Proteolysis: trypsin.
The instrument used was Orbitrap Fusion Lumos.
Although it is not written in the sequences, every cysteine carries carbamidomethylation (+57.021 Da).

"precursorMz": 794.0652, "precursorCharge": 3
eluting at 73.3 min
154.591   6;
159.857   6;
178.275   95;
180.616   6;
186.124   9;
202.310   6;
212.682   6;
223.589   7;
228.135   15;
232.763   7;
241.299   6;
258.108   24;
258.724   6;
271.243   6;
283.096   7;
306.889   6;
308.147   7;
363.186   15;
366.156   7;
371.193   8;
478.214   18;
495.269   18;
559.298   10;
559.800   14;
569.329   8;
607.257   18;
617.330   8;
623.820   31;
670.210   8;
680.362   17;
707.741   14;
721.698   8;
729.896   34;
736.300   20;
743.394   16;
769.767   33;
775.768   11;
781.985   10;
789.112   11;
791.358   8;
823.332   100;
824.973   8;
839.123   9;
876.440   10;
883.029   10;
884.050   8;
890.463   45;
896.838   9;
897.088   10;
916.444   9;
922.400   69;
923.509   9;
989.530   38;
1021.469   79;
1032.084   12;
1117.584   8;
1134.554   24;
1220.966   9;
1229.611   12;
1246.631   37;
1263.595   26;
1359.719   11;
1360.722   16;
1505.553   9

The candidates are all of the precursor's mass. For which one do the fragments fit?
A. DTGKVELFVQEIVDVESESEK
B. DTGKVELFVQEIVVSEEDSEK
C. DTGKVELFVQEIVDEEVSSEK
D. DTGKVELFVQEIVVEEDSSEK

Result: B, DTGKVELFVQEIVVSEEDSEK. For the b and y ions, the match counts are 16 for A, 20 for B, 17 for C and 17 for D.

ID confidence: very strong, 99%
Annotation:
int. GK: 186.12
int. VQ: 228.14
int. QE: 258.11
y3: 363.19
int. QEI: 371.19
y4: 478.21
b9^2: 495.27
b10^2: 559.30
b10^2+i: 559.80
y5: 607.26
b11^2: 623.82
b12^2: 680.36
b13^2: 729.90
y6: 736.30
b7: 743.39
y7: 823.33
b8: 890.46
y8: 922.40
b9: 989.53
y9: 1021.47
b10: 1117.58
y10: 1134.55
b11-17: 1229.61
b11: 1246.63
y11: 1263.60
b12: 1359.72
b12+i: 1360.72